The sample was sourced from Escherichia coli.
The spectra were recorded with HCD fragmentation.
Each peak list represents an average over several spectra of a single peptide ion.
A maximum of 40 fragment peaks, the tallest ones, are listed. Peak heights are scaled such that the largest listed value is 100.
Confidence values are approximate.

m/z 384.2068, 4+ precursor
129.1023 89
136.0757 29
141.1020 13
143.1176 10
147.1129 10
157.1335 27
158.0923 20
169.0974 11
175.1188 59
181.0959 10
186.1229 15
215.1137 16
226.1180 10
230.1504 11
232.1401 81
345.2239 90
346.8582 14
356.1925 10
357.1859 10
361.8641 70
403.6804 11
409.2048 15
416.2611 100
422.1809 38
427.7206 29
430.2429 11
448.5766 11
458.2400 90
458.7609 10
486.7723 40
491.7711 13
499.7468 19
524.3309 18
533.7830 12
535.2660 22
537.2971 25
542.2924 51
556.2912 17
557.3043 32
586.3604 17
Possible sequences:
1. TKADQEKM[Oxidation]GLALGR [0.90]
Elemental formula: C63H112N20O22S; Theoretical neutral mass: 1532.7981 Da; Intensity explained: 37%; Protein match: Elongation factor G (fusA, P0A6M8); Residues: 424-437; Order not shown by the fragments: T1-K2, A3-M8, G9-L10
Interpreted peaks: 175.1188 y1, 232.1401 y2, 345.2239 y3, 416.2611 y4, 586.3604 y6, 230.1504 b2, 158.0923 y1-NH3, 215.1137 y2-NH3, 486.7723 y9-H2O++